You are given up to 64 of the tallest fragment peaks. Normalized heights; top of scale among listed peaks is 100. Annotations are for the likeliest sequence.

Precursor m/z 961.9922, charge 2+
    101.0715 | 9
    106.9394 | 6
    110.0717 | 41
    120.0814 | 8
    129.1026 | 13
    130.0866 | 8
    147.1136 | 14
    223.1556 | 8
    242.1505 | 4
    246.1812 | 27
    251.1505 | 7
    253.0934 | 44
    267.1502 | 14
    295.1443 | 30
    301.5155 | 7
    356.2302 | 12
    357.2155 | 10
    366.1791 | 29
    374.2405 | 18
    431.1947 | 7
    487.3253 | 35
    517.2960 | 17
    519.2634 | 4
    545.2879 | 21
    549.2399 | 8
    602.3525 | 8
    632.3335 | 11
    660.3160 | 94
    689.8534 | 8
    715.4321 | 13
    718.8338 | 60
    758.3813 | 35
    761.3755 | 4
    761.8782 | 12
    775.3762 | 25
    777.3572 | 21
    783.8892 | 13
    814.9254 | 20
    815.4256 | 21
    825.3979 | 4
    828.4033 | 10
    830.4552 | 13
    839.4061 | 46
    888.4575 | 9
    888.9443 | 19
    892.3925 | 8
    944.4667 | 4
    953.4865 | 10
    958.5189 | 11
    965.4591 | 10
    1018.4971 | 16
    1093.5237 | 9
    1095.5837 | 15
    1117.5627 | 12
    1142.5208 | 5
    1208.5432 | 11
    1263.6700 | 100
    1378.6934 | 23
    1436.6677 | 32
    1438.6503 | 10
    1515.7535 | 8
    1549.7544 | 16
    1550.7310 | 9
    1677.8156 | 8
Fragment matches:
- 101.0715: immonium Q
- 110.0717: immonium H
- 120.0814: immonium F
- 129.1026: y1-H2O
- 130.0866: y1-NH3
- 147.1136: y1
- 223.1556: internal-LH-CO
- 242.1505: internal-IQ
- 246.1812: y2
- 251.1505: internal-LH
- 253.0934: internal-HD
- 267.1502: a2
- 295.1443: b2
- 356.2302: y3-H2O
- 357.2155: y3-NH3
- 366.1791: internal-LHD
- 374.2405: y3
- 487.3253: y4
- 517.2960: a4
- 545.2879: b4
- 549.2399: internal-PAHQD
- 602.3525: y5
- 632.3335: y11++
- 660.3160: b5
- 689.8534: y12++
- 715.4321: y6
- 718.8338: b12++
- 758.3813: y13++
- 775.3762: b13++
- 814.9254: y14++
- 815.4256: y14++ 13C
- 828.4033: b7
- 830.4552: y7
- 839.4061: b14++
- 888.4575: y15++
- 888.9443: b15++
- 953.4865: prec-NH3++
- 958.5189: y8
- 965.4591: b8
- 1093.5237: b9
- 1095.5837: y9
- 1208.5432: b10
- 1263.6700: y11
- 1378.6934: y12
- 1436.6677: b12
- 1515.7535: y13
- 1549.7544: b13
- 1677.8156: b14
Best match: FFLHDPAHQDLDIQVK [99%]
Formula: C89H131N23O25 | Theoretical neutral mass: 1921.9686 Da | Precursor error: +0.6 ppm | Share of listed intensity explained: 88% | Protein: Extended synaptotagmin-1 (ESYT1, A0A8V1A0A0) | Location: 765-780 | Protein's organism: Gallus gallus | Precursor neutral mass: 1921.970 Da | Order not shown by the fragments: P6-A7

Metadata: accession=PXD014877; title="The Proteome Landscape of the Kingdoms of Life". Recorded for this sample: organism: Gallus gallus; fraction: high-pH fraction 7. Cleaved with trypsin. Spectra were acquired by HCD fragmentation; the instrument was Q Exactive.